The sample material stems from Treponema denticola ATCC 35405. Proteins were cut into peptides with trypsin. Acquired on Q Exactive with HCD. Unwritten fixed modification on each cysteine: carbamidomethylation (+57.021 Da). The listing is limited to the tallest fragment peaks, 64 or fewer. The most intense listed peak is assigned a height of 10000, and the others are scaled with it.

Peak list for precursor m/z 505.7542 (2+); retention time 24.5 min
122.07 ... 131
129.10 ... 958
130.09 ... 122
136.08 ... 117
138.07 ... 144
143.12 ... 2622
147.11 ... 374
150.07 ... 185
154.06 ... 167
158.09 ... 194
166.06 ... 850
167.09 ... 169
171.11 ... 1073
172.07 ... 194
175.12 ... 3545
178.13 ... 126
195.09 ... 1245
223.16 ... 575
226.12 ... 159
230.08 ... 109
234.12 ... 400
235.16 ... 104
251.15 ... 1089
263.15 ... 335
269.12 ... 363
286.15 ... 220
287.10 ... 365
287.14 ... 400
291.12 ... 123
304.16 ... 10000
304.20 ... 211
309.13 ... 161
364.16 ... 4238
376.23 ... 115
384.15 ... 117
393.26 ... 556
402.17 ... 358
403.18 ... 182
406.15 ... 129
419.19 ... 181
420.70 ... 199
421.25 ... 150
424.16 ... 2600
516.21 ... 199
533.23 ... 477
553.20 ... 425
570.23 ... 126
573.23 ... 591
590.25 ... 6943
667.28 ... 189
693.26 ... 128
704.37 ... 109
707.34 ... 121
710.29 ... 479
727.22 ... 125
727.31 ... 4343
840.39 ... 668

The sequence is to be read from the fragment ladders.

Precursor m/z = 505.7542, charge = 2+, neutral mass = 1009.494 Da.

y series | from C-terminus | start H2O + H+ (19.018):
y1 175.12: +156.10 = R
y2 304.16: +129.04 = E
y3 419.19: +115.03 = D
y4 533.23: +114.04 = N
y5 590.25: +57.02 = G
y6 727.31: +137.06 = H
y7 840.39: +113.08 = L/I
End of the y ladder to MH+: 170.11 = tentatively A + V, or G + L/I, order unknown

Beginning at a proton (1.007), read the b ions from the N-terminus:
b2 171.11: +170.10 = tentatively A + V, or G + L/I, order unknown
b4 421.25: +250.14 = tentatively H + L/I, order unknown

The steps fix [170.10]LHGNDER, where a mass stands for residues that they leave open. I and L are not distinguished.

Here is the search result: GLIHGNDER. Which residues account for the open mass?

- GL: calculated 170.106, observed 170.10
Total: 1009.494 Da calculated, 1009.494 Da from the precursor.

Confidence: 0.99
Peak annotations:
mz,ion
143.12,a2
158.09,y1-NH3
167.09,internal HG-CO
171.11,b2
172.07,internal GN
175.12,y1
195.09,internal HG
223.16,internal IH-CO
230.08,internal ND
251.15,internal IH
286.15,y2-H2O
287.10,internal GND
287.14,y2-NH3
304.16,y2
309.13,internal HGN
364.16,y6^2+
393.26,a4
402.17,y3-NH3
419.19,y3
420.70,y7^2+
421.25,b4
424.16,internal HGND
516.21,y4-NH3
533.23,y4
573.23,y5-NH3
590.25,y5
710.29,y6-NH3
727.31,y6
840.39,y7